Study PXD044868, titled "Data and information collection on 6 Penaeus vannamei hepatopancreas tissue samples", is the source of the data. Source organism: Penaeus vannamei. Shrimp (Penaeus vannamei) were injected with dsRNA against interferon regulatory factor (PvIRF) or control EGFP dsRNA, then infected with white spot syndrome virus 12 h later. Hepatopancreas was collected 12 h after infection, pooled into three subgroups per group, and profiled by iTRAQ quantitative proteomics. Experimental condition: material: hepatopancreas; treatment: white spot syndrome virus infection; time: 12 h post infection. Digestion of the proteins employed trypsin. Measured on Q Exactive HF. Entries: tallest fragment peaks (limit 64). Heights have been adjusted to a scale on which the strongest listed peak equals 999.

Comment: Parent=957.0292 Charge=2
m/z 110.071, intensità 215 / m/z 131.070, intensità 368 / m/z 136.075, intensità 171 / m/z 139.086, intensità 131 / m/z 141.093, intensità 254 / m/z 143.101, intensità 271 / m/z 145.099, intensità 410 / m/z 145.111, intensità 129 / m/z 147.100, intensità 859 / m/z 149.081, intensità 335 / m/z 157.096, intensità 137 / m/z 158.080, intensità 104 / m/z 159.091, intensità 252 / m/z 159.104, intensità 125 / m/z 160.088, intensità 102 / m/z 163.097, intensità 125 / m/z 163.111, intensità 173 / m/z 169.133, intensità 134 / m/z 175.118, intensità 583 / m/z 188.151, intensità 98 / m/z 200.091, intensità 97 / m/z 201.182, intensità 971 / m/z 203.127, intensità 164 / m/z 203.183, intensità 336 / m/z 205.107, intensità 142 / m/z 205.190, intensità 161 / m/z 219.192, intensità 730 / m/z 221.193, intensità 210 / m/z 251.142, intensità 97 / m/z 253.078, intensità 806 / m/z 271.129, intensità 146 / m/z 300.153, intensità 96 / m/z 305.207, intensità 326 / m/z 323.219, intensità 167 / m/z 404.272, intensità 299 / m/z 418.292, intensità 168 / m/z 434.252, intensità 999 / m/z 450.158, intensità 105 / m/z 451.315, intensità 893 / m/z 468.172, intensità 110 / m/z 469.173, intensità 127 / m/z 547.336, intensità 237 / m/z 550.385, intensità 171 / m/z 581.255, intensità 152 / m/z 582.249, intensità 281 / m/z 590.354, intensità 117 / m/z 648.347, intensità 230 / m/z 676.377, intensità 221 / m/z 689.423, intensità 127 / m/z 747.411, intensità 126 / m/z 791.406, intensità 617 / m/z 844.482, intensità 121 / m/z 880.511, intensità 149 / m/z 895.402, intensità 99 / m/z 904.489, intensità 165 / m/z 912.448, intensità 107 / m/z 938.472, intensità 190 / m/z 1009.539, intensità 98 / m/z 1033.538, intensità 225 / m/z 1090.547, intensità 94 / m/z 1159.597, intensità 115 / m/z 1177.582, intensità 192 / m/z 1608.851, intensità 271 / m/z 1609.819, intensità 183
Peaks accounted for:
mz,ion
451.315,y1
550.385,y2
880.511,y5
434.252,b1
547.336,b2
676.377,b3
791.406,b4
904.489,b5
1033.538,b6
1090.547,b7
1177.582,b8
300.153,int. IEG
159.091,Imm-W
Putative peptide: (itraq8)-EIEDIEGSWVK(itraq8) 99%
Molecular formula: C72[13C]14H137N19[15N]2O27
Calculated mass: 1912.0403 Da
Error: +1.8 ppm
Share of listed intensity explained: 26%
Neutral mass: 1912.044 Da
Residues the ladder does not order: none